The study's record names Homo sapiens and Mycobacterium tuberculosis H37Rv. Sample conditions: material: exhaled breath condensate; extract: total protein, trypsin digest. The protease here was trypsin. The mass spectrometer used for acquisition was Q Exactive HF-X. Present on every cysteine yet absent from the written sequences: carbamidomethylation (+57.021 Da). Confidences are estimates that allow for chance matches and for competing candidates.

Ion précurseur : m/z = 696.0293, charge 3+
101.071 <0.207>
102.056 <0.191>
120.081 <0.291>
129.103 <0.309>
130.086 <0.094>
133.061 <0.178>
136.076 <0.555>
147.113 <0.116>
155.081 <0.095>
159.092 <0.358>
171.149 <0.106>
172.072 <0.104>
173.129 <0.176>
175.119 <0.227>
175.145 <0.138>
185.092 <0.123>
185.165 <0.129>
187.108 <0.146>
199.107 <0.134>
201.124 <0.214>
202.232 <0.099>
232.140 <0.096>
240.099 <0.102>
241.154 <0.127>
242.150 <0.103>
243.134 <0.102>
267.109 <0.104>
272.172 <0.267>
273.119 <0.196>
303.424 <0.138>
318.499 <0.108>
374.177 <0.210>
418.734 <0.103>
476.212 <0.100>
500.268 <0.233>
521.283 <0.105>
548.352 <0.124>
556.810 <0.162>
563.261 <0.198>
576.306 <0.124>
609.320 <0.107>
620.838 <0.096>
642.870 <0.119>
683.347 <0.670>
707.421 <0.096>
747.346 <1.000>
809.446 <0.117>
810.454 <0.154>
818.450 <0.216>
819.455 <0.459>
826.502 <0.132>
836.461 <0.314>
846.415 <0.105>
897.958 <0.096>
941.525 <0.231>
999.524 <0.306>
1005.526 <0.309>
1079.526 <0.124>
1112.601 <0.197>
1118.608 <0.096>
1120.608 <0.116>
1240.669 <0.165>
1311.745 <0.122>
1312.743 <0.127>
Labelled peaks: 175.12 y1 +R, 232.14 y2 +G, 563.26 y5 +PSM[Oxidation], 747.35 y7 +PS, 374.18 y7 2+, 846.42 y8 +V, 707.42 b7, 836.46 b8 +E, 418.73 b8 2+, 999.52 b9 +Y, 500.27 b9 2+, 1112.60 b10 +L, 556.81 b10 2+, 1240.67 b11 +Q, 620.84 b11 2+, 683.35 y7-CH4SO, 818.45 b8-H2O, 101.07 Q immonium, 102.06 E immonium, 136.08 Y immonium
Best match: SRPGLPVEYLQVPSPSM[Oxidation]GR
P(correct): 95%
Mods: oxidation on M17 | Calculated monoisotopic mass: 2085.0677 Da | Mass error: -0.8 ppm | Intensity explained: 44% | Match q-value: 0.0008 | Neutral mass: 2085.066 Da | Peptide ends: one end was not made by the enzyme